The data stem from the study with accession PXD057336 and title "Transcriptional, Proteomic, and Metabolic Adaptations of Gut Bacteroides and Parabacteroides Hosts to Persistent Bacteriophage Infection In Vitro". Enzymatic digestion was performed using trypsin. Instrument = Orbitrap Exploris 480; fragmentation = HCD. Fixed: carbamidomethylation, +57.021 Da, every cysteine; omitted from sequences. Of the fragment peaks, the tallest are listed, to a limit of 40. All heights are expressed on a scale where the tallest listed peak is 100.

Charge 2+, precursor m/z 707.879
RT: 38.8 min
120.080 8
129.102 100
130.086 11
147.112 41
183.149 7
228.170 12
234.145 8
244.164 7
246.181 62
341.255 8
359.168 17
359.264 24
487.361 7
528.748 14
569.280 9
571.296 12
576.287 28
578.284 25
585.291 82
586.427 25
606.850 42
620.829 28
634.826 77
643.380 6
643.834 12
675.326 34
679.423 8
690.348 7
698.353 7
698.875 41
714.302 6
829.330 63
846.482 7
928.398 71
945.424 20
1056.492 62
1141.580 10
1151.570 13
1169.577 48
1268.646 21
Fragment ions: y1 147.11; y2 246.18; y3 359.26; y4 487.36; y5 586.43; y10++ 606.85; b3 359.17; b6 714.30; b7 829.33; b8 928.40; b9 1056.49; b9++ 528.75; b10 1169.58; b10++ 585.29; b11 1268.65; b11++ 634.83; y1-H2O 129.10; y1-NH3 130.09; y2-H2O 228.17; y3-H2O 341.26; b10-H2O 1151.57; b10-H2O++ 576.29; a10 1141.58; precursor-H2O++ 698.88
What it could be:
* SDRPEEDVKIVK (99%)
Formula: C60H103N17O22
Explained intensity: 81%
Backbone bonds with an ion: 8 of 11
Precursor neutral mass: 1413.743 Da